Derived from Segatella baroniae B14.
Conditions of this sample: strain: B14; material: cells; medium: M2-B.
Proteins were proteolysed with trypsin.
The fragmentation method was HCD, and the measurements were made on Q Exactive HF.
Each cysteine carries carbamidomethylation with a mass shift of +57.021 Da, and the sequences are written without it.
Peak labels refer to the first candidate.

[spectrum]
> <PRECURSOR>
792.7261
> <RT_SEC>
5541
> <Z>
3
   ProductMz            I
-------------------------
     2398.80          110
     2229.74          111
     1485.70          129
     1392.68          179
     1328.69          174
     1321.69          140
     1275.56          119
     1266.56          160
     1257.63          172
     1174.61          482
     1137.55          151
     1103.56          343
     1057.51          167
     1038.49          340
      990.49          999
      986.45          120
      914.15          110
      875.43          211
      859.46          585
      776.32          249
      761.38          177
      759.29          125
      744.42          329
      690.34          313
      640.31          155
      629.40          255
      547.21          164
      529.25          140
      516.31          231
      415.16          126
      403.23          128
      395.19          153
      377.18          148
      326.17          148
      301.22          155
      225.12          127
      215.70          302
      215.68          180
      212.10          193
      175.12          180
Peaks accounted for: [(690.34, "y7"), (761.38, "y8 +A"), (875.43, "y9 +N"), (1038.49, "y10 +Y"), (1137.55, "y11 +V"), (225.12, "b2 +(fo)-VP"), (326.17, "b3 +T"), (395.19, "b4-H2O")]
Candidate sequences:
1. (fo)-VPTSWILDGIEVYNAGGENVSK: doubtful